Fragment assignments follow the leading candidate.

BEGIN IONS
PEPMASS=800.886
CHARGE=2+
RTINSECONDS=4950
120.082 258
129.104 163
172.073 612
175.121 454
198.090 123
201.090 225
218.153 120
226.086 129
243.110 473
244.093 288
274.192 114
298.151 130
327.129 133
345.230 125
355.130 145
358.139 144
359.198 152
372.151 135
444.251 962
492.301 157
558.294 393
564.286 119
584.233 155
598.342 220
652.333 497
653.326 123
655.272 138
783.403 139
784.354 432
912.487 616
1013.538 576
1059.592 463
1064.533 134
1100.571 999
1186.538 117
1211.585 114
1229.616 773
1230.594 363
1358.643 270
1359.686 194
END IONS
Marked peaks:
mz,ion
175.121,y(1)
274.192,y(2)
345.230,y(3)
492.301,y(4)
652.333,y(5)
912.487,y(7)
1013.538,y(8)
1100.571,y(9)
1229.616,y(10)
1358.643,y(11)
172.073,b(2)
243.110,b(3)
372.151,b(4)
226.086,b(3)-17
355.130,b(4)-17
784.354,b(8)-18
201.090,internal AE
120.082,immonium F
Call: GNAEESTLFC(cam)FAVR
Match confidence: 99%
Mods: carbamidomethylation on C10; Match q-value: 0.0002; Source protein: Clathrin heavy chain 1 (CLTC, Q00610); Position in protein: 208-221; Species: Homo sapiens; Measured neutral mass: 1599.757 Da; Peptide ends: one end was not made by the enzyme; Order not shown by the fragments: G1-N2, L8-F9

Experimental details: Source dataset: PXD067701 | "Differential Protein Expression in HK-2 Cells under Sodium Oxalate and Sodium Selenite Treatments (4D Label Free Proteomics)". The origin of the sample is Homo sapiens. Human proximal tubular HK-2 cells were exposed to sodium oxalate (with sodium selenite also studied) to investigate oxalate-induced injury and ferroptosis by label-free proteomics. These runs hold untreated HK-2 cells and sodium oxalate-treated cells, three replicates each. Sample details: strain: HK-2; material: cells. enzyme=trypsin. Mass spectrometer Q Exactive, fragmentation HCD.